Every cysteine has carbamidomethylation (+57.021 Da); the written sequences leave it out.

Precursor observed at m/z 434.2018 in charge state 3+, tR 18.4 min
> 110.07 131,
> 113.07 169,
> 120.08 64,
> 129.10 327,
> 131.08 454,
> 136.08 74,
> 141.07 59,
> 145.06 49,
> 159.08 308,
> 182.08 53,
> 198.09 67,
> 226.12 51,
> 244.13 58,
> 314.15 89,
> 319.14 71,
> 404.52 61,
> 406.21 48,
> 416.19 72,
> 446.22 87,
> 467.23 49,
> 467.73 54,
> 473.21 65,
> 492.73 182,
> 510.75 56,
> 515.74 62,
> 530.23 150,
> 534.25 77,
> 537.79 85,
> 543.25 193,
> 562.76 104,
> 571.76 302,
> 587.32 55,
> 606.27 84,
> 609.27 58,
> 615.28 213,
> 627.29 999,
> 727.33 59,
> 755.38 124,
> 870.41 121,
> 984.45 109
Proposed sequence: ASGTNDKPGGPHY
ID confidence: very strong
Modifications: none; Calculated mass: 1299.5844 Da; Error: -0.6 ppm; From protein: Delta-1-pyrroline-5-carboxylate dehydrogenase, mitochondrial (ALDH4A1, P30038); Location: 525-537; Organism: Homo sapiens; Order not shown by the fragments: none
Fragment matches:
> 110.07 131 = imm(H),
> 113.07 169 = unassigned,
> 120.08 64 = unassigned,
> 129.10 327 = unassigned,
> 131.08 454 = a2,
> 136.08 74 = imm(Y),
> 141.07 59 = b2-H2O,
> 145.06 49 = internal SG,
> 159.08 308 = b2,
> 182.08 53 = y1,
> 198.09 67 = b3-H2O,
> 226.12 51 = unassigned,
> 244.13 58 = internal DK,
> 314.15 89 = y6^2,
> 319.14 71 = y2,
> 404.52 61 = unassigned,
> 406.21 48 = unassigned,
> 416.19 72 = y3,
> 446.22 87 = internal PGGPH,
> 467.23 49 = unassigned,
> 467.73 54 = unassigned,
> 473.21 65 = y4,
> 492.73 182 = y9^2,
> 510.75 56 = unassigned,
> 515.74 62 = unassigned,
> 530.23 150 = y5,
> 534.25 77 = y10-H2O^2,
> 537.79 85 = unassigned,
> 543.25 193 = y10^2,
> 562.76 104 = y11-H2O^2,
> 571.76 302 = y11^2,
> 587.32 55 = unassigned,
> 606.27 84 = y12-H2O^2,
> 609.27 58 = unassigned,
> 615.28 213 = y12^2,
> 627.29 999 = y6,
> 727.33 59 = unassigned,
> 755.38 124 = y7,
> 870.41 121 = y8,
> 984.45 109 = y9

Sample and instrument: Organism of origin: Homo sapiens. Precursors were fragmented using HCD.